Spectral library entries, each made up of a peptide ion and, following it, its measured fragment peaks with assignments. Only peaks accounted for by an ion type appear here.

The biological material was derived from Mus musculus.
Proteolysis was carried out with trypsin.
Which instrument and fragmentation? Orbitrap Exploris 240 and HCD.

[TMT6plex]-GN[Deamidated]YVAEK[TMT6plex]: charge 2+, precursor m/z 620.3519
136.08(7) imm. Y
230.17(37) whole tag
259.20(2) a1
287.19(8) b1
376.28(20) y1
402.22(100) b2
505.32(9) y2
537.29(1) a3
565.28(12) b3
576.35(19) y3
611.34(3) precursor-H2O^2
636.35(3) a4
664.35(8) b4
675.42(10) y4
707.39(1) a5
735.39(6) b5
836.43(2) a6
838.49(64) y5
864.42(7) b6
936.49(2) y6-NH3
953.51(5) y6
Certainty: 0.99

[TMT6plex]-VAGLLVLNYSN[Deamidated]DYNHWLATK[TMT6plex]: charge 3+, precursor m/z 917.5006
110.07(76) imm. H
136.08(28) imm. Y
159.09(6) imm. W
185.16(3) internal LV-CO
213.16(3) internal LV
224.11(6) internal NH-CO
228.13(6) internal LN
230.17(48) whole tag
242.15(5) internal AGL
250.12(4) internal NY-CO
251.10(3) internal YS
252.11(10) internal NH
278.11(5) internal NY
284.20(3) internal GLL
296.15(8) internal HW-CO
301.24(12) a1
318.09(4) internal SN[Deamidated]D
324.14(9) internal HW
327.20(3) internal VLN
329.24(22) b1
355.23(4) internal AGLL
376.27(30) y1
400.27(14) b2
415.17(4) internal YNH
438.19(4) internal NHW
457.30(21) b3
459.31(2) y2-H2O
477.32(41) y2
481.15(5) internal YSN[Deamidated]D
483.79(3) y6-H2O^2
492.79(8) y6^2
530.20(5) internal DYNH
530.35(3) y3-H2O
542.38(11) a4
548.36(80) y3
570.38(63) b4
622.83(3) y8-NH3^2
631.35(3) y8^2
643.43(3) y4-H2O
655.47(7) a5
661.44(100) y4
683.46(97) b5
688.86(7) y9^2
746.37(3) y10^2
746.87(5) y10^2 isotope
754.54(5) a6
782.53(92) b6
789.89(3) y11^2
847.52(74) y5
895.62(35) b7
911.83(5) precursor-NH3^3
952.49(6) b15^2
981.66(3) a8
984.58(14) y6
1009.66(28) b8
1098.62(4) y7
1144.73(4) a9
1172.72(11) b9
1259.75(7) b10
1374.78(6) b11
1376.72(3) y9
1489.81(9) b12
1491.73(5) y10
1578.77(5) y11
1579.78(6) y11 isotope
1766.92(6) b14
Certainty: 0.99

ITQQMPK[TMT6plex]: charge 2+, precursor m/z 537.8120
187.14(6) a2
197.13(13) b2-H2O
215.14(20) b2
230.17(28) whole tag
325.19(6) b3-H2O
343.20(3) b3
358.17(8) internal TQQ
376.28(41) y1
471.26(3) b4
473.33(100) y2
528.80(2) precursor-H2O^2
604.37(18) y3
714.42(3) y4-H2O
715.40(8) y4-NH3
732.43(7) y4
843.46(3) y5-NH3
860.49(2) y5
Certainty: 0.98

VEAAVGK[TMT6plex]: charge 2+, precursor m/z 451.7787
115.09(4) internal AA-CO
143.08(5) internal AA
143.12(6) internal AV-CO
171.11(3) internal AV
173.09(3) internal EA-CO
183.08(2) internal EA-H2O
201.09(5) internal EA
201.12(37) a2
229.12(55) b2
230.17(12) whole tag
242.15(3) internal AAV
254.11(2) internal EAA-H2O
272.12(8) internal EAA
282.14(1) b3-H2O
300.16(33) b3
343.20(6) a4
371.19(7) b4
376.28(14) y1
433.30(100) y2
532.37(54) y3
603.40(28) y4
674.44(38) y5
785.47(2) y6-H2O
803.48(3) y6
Certainty: 0.99

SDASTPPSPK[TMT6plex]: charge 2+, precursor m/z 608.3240
157.10(8) internal PS-CO
159.08(2) internal AS
161.09(1) internal ST-CO
167.12(3) internal PP-CO
171.08(11) internal ST-H2O
171.11(3) internal TP-CO
175.07(5) a2
185.09(13) internal PS
187.07(1) internal DA
189.09(2) internal ST
195.11(5) internal PP
199.11(2) internal TP
203.07(28) b2
230.17(8) whole tag
246.11(1) a3
256.09(5) b3-H2O
264.13(1) internal PPS-H2O
274.10(15) b3
282.14(7) internal PPS
343.12(10) b4-H2O
361.14(2) b4
368.73(2) y5-H2O^2
376.28(13) y1
377.74(100) y5^2
444.17(5) b5-H2O
473.33(82) y2
542.35(4) y3-H2O
560.36(37) y3
639.40(3) y4-H2O
657.41(71) y4
736.45(2) y5-H2O
754.47(73) y5
855.51(2) y6
Certainty: 0.99